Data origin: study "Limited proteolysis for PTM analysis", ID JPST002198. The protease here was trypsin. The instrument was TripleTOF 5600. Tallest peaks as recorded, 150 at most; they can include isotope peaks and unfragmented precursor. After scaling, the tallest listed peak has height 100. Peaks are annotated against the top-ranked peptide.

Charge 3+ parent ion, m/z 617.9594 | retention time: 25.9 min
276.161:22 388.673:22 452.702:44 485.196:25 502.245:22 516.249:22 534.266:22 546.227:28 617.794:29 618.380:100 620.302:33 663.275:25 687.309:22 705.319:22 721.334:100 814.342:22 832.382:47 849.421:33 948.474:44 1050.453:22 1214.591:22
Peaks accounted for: 687.309 -> b6-H2O; 705.319 -> b6; 721.334 -> y7; 832.382 -> y8-NH3; 948.474 -> y9; 1214.591 -> b11-H2O
Peptide: LM(ox)DDTIAQVQTSGEAEK
How sure: low